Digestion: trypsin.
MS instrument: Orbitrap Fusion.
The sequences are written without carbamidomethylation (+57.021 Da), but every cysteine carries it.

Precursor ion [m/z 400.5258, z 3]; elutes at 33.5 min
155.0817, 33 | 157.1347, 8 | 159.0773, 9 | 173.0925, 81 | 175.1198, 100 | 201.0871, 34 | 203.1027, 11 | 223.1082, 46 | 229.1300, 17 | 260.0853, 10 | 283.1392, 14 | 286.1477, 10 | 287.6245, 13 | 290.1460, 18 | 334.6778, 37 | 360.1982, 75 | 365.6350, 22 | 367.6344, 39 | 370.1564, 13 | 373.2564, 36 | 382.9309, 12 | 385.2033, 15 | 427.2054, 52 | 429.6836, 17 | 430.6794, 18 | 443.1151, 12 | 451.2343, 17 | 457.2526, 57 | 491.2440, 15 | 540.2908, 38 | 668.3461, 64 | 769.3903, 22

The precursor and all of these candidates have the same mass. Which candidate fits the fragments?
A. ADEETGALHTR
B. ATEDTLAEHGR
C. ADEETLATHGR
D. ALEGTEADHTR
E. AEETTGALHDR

The answer is E.

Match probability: 0.99
Identified fragments: 175.1198 = y(1), 290.1460 = y(2), 427.2054 = y(3), 540.2908 = y(4), 668.3461 = y(6), 334.6778 = y(6)++, 769.3903 = y(7), 385.2033 = y(7)++, 201.0871 = b(2), 491.2440 = y(9)-H2O++, 173.0925 = a(2), 159.0773 = internal-TG, 203.1027 = internal-TT